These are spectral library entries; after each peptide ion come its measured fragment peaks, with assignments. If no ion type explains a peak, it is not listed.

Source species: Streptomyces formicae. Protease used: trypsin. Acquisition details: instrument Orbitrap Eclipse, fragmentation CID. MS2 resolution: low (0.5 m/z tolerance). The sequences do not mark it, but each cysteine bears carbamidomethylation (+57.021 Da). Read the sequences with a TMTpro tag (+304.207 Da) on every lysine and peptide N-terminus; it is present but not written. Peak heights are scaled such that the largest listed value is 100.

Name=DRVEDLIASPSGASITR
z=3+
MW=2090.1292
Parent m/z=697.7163
394.73: 14 <y_8++>,
402.74: 9 <b_4++>,
460.26: 100 <b_5++>,
516.81: 23 <b_6++>,
559.40: 14 <b_2-NH3>,
573.36: 38 <b_7++>,
604.39: 11 <y_6>,
608.86: 31 <b_8++>,
643.41: 15 <b_9-H2O++>,
652.38: 51 <b_9++>,
691.54: 19 <y_7>,
776.52: 9 <a_4>,
788.44: 55 <y_8>,
789.44: 15 <y_8 isotope>,
875.52: 36 <y_9>,
946.57: 37 <y_10>,
947.53: 11 <y_10 isotope>,
959.47: 9 <b_16++>,
1172.69: 53 <y_12>,
1173.67: 28 <y_12 isotope>
Estimated probability: 99%

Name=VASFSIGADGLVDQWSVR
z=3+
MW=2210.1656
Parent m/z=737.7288
274.17: 11 <y_2>,
361.18: 26 <y_3>,
547.19: 18 <y_4>,
605.33: 36 <b_10++>,
651.78: 11 <y_12++>,
661.86: 55 <b_11++>,
675.43: 12 <y_5>,
702.53: 43 <b_12-H2O++>,
711.49: 100 <b_12++>,
778.36: 9 <b_5-H2O>,
790.42: 57 <y_6>,
791.31: 15 <y_6 isotope>,
833.03: 10 <b_14++>,
889.49: 43 <y_7>,
909.54: 17 <b_6>,
925.99: 67 <b_15++>,
969.54: 20 <b_16++>,
1010.07: 14 <b_17-H2O++>,
1037.50: 9 <b_8>,
1059.57: 9 <y_9>
Estimated probability: 99%